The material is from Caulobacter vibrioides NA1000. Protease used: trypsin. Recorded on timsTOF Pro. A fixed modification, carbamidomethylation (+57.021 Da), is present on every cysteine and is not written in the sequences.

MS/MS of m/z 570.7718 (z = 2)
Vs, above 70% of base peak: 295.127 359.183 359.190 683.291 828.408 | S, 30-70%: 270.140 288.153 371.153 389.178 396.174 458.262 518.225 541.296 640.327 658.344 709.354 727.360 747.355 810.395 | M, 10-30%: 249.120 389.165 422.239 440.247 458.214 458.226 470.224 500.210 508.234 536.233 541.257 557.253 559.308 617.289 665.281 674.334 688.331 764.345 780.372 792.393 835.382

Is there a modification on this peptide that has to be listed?
The answer is no.

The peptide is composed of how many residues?
Residues: 11.

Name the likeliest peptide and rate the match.
  STVAVTDATFE	99%

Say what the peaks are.
internal TF = 249.120 | b3-H2O = 270.140 | b3 = 288.153 | y2 = 295.127 | b4 = 359.190 | internal TDAT = 389.165 | y3 = 396.174 | b5-H2O = 440.247 | b5 = 458.262 | b6-H2O = 541.296 | b6 = 559.308 | y6-H2O = 665.281 | b7 = 674.334 | y6 = 683.291 | b8-H2O = 727.360 | y7-H2O = 764.345 | b9-H2O = 828.408 | y8-H2O = 835.382

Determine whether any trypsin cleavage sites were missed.
None present.